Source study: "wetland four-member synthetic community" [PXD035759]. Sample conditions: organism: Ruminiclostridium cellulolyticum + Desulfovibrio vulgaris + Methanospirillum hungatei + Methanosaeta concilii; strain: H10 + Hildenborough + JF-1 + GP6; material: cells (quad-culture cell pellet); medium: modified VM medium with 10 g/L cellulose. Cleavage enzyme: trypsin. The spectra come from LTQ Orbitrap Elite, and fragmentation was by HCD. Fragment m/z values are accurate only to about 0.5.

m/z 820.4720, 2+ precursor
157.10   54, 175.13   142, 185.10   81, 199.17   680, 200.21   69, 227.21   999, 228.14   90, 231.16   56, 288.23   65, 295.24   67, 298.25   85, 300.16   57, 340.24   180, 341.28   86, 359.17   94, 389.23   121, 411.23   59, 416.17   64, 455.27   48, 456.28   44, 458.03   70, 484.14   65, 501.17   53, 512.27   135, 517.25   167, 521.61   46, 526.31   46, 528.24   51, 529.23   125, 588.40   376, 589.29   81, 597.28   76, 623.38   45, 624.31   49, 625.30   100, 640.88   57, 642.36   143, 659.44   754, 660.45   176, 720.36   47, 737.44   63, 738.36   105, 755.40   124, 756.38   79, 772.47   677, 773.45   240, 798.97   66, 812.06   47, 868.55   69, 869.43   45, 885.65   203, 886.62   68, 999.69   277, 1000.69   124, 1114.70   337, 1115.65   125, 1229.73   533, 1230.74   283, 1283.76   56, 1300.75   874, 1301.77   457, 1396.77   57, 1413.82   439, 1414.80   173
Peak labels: 175.13 is y1, 288.23 is y2, 389.23 is y3, 517.25 is y4, 588.40 is y5, 659.44 is y6, 772.47 is y7, 885.65 is y8, 999.69 is y9, 1114.70 is y10, 1229.73 is y11, 1300.75 is y12, 1413.82 is y13, 227.21 is b2, 340.24 is b3, 411.23 is b4, 526.31 is b5, 755.40 is b7, 157.10 is y1-H2O, 642.36 is y6-NH3, 1283.76 is y12-NH3, 1396.77 is y13-NH3, 623.38 is b6-H2O, 737.44 is b7-H2O, 738.36 is b7-NH3, 199.17 is a2, 589.29 is y5 isotope, 660.45 is y6 isotope, 756.38 is b7 isotope, 773.45 is y7 isotope, 886.62 is y8 isotope, 1000.69 is y9 isotope, 1115.65 is y10 isotope, 1230.74 is y11 isotope, 1301.77 is y12 isotope, 1414.80 is y13 isotope
Candidate peptides:
#1 ILIADDNLLAAQTLR: 99%
Modifications: none; Precursor mass error: -0.6 ppm; Intensity explained: 83%; Bonds covered: 13 of 14